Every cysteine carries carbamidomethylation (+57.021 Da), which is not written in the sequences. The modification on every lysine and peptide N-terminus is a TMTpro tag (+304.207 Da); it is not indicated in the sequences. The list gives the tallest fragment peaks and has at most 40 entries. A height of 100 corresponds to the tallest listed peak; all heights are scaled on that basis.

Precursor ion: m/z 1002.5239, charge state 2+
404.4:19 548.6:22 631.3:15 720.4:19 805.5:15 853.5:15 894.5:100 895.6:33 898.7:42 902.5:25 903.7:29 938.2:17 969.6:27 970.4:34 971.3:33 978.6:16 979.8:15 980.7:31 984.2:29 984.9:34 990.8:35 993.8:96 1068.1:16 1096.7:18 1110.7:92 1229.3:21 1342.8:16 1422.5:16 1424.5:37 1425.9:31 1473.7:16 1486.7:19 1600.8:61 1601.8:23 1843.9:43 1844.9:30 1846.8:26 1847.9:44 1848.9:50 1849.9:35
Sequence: VNTTTSSDSYIGLWR (good, 90%)
Precursor error: +2.4 ppm
Intensity explained: 41%
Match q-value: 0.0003
Protein match: Protein furry homolog-like (FRYL, O94915)
Organism: Homo sapiens
Observed mass: 2003.033 Da
Order taken from the database: T5-S6, S7-D8, S9-I11, G12-R15
Peak labels:
- y(7)+, 894.5
- parent-H2O++, 993.8
- b(8)+, 1110.7
- y(14)+, 1600.8
- y(7)+ isotope, 895.6
- y(14)+ isotope, 1601.8
- y(13)+, 1486.7
- b(1)+, 404.4
- b(4)+, 720.4
- y(9)+, 1096.7
- b(7)-NH3+, 978.6
- b(10)-H2O+, 1342.8
- b(11)+, 1473.7

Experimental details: Derived from Homo sapiens. Sample conditions: material: cultured cells; health: pancreatic ductal adenocarcinoma (KRAS mutant); extract: total peptides (global proteome); multiplexed conditions: SCH772984 1 uM vs vehicle (DMSO), 1 h and 24 h; fraction: 8. Peptides were generated by digestion with trypsin. Measured on Orbitrap Fusion Lumos (CID). Fragment m/z values are accurate only to about 0.5.